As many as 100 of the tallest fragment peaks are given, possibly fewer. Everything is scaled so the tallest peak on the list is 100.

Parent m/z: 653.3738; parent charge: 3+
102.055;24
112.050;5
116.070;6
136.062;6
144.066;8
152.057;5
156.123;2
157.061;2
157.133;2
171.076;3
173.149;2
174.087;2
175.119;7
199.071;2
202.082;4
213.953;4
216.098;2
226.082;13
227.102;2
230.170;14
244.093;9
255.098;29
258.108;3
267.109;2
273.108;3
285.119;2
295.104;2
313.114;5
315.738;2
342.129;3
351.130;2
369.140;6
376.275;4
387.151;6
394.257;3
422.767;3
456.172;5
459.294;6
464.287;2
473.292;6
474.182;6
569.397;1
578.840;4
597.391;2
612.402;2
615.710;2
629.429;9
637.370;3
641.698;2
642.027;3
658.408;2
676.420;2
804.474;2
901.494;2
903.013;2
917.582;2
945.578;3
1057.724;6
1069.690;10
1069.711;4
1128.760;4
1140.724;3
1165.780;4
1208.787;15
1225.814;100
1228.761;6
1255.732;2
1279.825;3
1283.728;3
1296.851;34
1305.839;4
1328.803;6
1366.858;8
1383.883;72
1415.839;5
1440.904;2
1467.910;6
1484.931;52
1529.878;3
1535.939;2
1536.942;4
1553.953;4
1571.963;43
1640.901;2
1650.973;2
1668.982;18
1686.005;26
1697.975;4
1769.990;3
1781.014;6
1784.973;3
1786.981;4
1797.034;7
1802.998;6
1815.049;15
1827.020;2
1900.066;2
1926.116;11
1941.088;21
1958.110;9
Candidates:
- (ac)-TENSTSAPAAK(tmt)PK(tmt)R (confident)
Modified residues: acetylation on the N-terminus, a TMT 6/10/11-plex tag on K11 and a TMT 6/10/11-plex tag on K13 | Molecular formula: C78[13C]8H146N22[15N]2O27 | Calculated monoisotopic mass: 1957.0998 Da | Precursor mass error: -0.1 ppm | Cleavages seen: 11 of 13 | Taxon: Homo sapiens | Precursor neutral mass: 1957.100 Da | Stretches of unproven order: A10-K11, P12-K13
Peaks accounted for:
* 175.12 = y1
* 629.43 = y3
* 1057.72 = y5
* 1128.76 = y6
* 1225.81 = y7
* 1296.85 = y8
* 1383.88 = y9
* 1484.93 = y10
* 1571.96 = y11
* 1686.01 = y12
* 1815.05 = y13
* 144.07 = b1
* 273.11 = b2
* 387.15 = b3
* 474.18 = b4
* 612.40 = y3-NH3
* 1208.79 = y7-NH3
* 1279.83 = y8-NH3
* 1366.86 = y9-NH3
* 1467.91 = y10-NH3
* 1553.95 = y11-H2O
* 1668.98 = y12-NH3
* 1797.03 = y13-H2O
* 255.10 = b2-H2O
* 369.14 = b3-H2O
* 456.17 = b4-H2O
* 116.07 = a1
* 1958.11 = precursor
* 174.09 = internal-NS-CO
* 202.08 = internal-NS
* 216.10 = internal-EN-CO
* 226.08 = internal-EN-H2O
* 244.09 = internal-EN
* 597.39 = internal-PAAK(tmt)
* 102.06 = immonium E
* 230.17 = cleaved tag

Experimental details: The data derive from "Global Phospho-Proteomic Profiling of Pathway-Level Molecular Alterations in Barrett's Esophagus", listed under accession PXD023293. Source species: Homo sapiens. Sample conditions: material: esophageal biopsy; multiplexed: Barrett's esophagus, paired adjacent normal and non-Barrett's control biopsies. Digested with trypsin. Data acquired on Q Exactive HF-X. Multiply charged fragments may be listed at their singly charged m/z, since the data were charge-deconvoluted.